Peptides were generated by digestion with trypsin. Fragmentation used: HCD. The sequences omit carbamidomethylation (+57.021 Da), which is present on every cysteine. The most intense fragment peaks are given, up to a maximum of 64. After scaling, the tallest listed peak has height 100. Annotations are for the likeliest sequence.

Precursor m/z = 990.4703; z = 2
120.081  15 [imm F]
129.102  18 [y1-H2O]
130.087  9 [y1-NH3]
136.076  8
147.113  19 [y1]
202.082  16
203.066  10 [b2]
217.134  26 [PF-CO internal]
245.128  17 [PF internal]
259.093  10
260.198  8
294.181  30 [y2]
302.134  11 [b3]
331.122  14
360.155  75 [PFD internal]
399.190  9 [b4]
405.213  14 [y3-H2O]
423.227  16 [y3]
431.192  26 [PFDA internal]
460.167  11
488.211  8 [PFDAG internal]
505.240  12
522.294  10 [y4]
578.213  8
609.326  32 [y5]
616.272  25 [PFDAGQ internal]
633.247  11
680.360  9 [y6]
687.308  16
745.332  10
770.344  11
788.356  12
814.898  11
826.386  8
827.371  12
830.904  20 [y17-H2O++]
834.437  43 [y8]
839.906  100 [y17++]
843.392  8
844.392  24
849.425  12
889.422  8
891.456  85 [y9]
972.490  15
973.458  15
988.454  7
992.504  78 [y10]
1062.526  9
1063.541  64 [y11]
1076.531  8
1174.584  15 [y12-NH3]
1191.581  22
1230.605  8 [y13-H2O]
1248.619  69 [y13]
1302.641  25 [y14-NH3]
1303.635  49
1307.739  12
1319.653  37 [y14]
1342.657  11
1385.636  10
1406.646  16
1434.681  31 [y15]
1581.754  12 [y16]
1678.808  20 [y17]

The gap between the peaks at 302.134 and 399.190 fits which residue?
The residue matching the gap of 97.056 is proline (P), residue mass 97.053.

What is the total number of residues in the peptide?
20 amino acid residues.

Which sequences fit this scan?
SDVPFDAGQATGPGASVEFK (99%)

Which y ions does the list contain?
y1, y2, y3, y4, y5, y6, y8, y9, y10, y11, y13, y14, y15, y16 and y17.

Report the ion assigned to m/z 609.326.
m/z 609.326 is y5: the last 5 residues (SVEFK), charge 1+.